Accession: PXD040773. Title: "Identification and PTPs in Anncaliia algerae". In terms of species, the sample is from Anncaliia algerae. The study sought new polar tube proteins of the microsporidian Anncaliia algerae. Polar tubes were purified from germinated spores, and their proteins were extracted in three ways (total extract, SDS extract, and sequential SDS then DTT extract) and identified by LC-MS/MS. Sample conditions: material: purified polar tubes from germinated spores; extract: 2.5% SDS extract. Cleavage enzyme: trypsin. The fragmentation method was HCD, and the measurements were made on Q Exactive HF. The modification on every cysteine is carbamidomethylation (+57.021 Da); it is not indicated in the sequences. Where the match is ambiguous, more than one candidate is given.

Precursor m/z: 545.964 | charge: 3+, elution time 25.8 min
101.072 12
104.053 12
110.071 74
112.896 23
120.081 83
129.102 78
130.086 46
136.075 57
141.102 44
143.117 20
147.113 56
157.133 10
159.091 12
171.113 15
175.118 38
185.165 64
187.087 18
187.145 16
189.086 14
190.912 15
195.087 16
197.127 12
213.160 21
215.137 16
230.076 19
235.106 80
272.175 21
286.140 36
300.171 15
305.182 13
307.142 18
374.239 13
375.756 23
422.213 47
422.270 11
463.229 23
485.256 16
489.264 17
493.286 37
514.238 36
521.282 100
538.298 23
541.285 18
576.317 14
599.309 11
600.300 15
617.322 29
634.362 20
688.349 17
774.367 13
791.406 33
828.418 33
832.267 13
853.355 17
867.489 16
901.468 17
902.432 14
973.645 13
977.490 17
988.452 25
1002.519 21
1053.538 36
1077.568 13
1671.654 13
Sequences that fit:
1) HGLNVITGNIQDNIK (0.99)
Explained intensity: 35%; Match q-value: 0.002; Taxon: Anncaliia algerae
Fragment matches:
ion	m/z
y1	147.113
y3	374.239
y4	489.264
y5	617.322
y8	901.468
y9	1002.519
b2	195.087
b4	422.213
b5	521.282
b6	634.362
y1-H2O	129.102
y1-NH3	130.086
y5-H2O	599.309
y5-NH3	600.300
a5	493.286
Q immonium	101.072
H immonium	110.071